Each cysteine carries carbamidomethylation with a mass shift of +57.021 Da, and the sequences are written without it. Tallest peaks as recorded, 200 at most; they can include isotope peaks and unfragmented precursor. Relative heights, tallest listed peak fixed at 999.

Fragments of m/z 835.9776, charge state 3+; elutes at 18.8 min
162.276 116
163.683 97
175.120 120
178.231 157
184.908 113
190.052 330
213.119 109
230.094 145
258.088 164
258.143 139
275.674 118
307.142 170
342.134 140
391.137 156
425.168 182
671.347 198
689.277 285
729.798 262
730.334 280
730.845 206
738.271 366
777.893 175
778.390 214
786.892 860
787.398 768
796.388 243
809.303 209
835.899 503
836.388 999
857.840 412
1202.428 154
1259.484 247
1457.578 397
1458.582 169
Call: [+42.0106]-M[+15.9949]DPETCPCPTGGSCTCSDKCK
Match confidence: 90%
Modified residues: acetylation on the N-terminus and oxidation on M1 | Elemental formula: C94H152N28O40S6 | Theoretical neutral mass: 2504.9045 Da | Precursor mass error: +2.6 ppm | Protein: Metallothionein-3 (Mt3, P28184) | Taxon: Mus musculus | Measured neutral mass: 2504.911 Da | Stretches of unproven order: D2-C6, P9-T10, G11-K19, C20-K21
Peaks accounted for:
307.142 → y2 +CK
1259.484 → y11
1457.578 → y13 +PT
809.303 → y14++ +C
857.840 → y15++ +P
190.052 → b1 +[+42.0106]-M[+15.9949]
1458.582 → y13 iso1

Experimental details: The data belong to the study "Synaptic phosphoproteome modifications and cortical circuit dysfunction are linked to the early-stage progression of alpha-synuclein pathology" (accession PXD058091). Source organism: Mus musculus. Experimental condition: strain: C57; material: sensorimotor cortex homogenate; treatment: alpha-synuclein preformed fibrils; time: 3 months post-injection; extract: phosphopeptide enrichment (PolyMAC). Cleavage enzyme: trypsin. Note that the data were acquired on Orbitrap Fusion Lumos with HCD fragmentation.